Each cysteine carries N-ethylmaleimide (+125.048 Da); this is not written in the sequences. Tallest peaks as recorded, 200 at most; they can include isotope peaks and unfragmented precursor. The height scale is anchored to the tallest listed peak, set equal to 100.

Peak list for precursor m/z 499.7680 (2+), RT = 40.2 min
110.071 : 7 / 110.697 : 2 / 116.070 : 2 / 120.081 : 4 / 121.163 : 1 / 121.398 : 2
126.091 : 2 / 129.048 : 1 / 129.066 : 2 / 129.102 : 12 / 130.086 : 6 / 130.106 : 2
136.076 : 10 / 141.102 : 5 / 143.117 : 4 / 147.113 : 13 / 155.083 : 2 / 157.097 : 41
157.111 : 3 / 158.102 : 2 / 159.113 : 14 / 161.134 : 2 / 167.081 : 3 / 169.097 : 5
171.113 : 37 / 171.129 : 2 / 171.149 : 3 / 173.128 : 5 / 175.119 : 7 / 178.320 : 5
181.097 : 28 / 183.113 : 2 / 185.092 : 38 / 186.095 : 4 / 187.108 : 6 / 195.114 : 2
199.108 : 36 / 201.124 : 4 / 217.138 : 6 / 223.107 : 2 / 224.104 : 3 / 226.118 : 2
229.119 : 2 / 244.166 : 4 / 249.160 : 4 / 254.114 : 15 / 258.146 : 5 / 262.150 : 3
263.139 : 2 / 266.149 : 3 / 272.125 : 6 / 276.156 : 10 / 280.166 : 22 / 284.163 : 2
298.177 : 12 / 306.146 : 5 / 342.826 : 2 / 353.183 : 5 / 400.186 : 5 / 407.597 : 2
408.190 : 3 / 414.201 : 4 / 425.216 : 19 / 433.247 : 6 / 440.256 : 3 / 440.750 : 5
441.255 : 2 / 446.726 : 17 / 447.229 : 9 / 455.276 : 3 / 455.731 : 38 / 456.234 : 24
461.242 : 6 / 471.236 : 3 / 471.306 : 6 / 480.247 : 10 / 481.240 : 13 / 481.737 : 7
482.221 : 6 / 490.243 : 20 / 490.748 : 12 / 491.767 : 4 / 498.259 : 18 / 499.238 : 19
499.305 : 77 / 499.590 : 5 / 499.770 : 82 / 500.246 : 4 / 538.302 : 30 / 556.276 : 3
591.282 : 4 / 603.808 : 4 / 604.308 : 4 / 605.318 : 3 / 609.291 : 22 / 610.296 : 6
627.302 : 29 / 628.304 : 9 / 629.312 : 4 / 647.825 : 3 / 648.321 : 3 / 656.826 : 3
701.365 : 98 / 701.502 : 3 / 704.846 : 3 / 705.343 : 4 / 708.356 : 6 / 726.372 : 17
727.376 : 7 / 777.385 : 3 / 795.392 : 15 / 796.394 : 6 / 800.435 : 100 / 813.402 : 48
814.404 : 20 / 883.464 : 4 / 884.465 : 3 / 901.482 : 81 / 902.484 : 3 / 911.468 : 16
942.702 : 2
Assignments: 175.119 is y_1+, 262.150 is y_2+, 425.216 is y_3+, 538.302 is y_4+, 701.365 is y_5+, 800.435 is y_6+, 901.482 is y_7+, 199.108 is b_2+, 298.177 is b_3+, 461.242 is b_4+, 408.190 is y_3-NH3+, 883.464 is y_7-H2O+, 181.097 is b_2-H2O+, 280.166 is b_3-H2O+, 171.113 is a_2+, 433.247 is a_4+, 499.770 is precursor++, 173.128 is internal-TV-CO, 183.113 is internal-TV-H2O, 201.124 is internal-TV, 263.139 is internal-VY, 136.076 is imm Y, 884.465 is y_7-H2O+ isotope, 902.484 is y_7+ isotope
Match: PTVYIYSR (0.99)
Elemental formula: C47H71N11O13 | Calculated monoisotopic mass: 997.5233 Da | Explained intensity: 42% | Backbone bonds with an ion: 7 of 7

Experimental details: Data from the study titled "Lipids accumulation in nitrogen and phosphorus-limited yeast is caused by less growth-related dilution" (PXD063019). Species listed for the study: Yarrowia lipolytica and Rhodotorula toruloides. Sample details: strain: IFO0880; material: cells; method: label-free data-dependent acquisition, Orbitrap Fusion Lumos. The sample was digested using trypsin. The experiment used HCD for fragmentation.